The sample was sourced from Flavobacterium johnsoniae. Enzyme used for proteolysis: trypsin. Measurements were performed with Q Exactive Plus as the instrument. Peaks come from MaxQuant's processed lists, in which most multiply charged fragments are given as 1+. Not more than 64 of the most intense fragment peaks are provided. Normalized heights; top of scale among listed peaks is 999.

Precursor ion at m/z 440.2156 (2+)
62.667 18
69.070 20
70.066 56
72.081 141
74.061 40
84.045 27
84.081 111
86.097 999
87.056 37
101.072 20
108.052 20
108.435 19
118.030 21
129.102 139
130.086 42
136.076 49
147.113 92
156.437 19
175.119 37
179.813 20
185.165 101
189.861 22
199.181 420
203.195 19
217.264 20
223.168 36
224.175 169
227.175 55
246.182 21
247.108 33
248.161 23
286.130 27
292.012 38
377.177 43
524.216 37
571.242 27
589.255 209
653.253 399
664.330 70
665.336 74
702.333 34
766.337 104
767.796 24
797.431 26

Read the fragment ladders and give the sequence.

Charge 2+ and m/z 440.2156 put the neutral mass of the precursor at 878.417 Da.

The y ladder begins at 19.018 (water plus a proton) and is read from the C-terminus:
y1 175.119: +156.101 = R
y3 377.177: +202.058 = a gap consistent with A + M, or C + V, or D + S
y4 524.216: +147.039 = M(+15.99)
y5 653.253: +129.037 = E
y6 766.337: +113.084 = L/I
Gap from the last y ion to MH+: 113.09 = L/I

Partial sequence: LLEM[Oxidation]{202.058}R. Read L as L or I.

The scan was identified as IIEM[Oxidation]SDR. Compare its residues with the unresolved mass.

The gap of 202.058 is SD, calculated 202.059.
Total: 878.417 Da calculated, 878.417 Da from the precursor.

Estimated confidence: confident, 99%
Fragment annotation:
175.119	y(1)
377.177	y(3)
524.216	y(4)
653.253	y(5)
766.337	y(6)
227.175	b(2)
589.255	y(5)-64
199.181	a(2)
84.045	Imm-E-18
86.097	Imm-L/I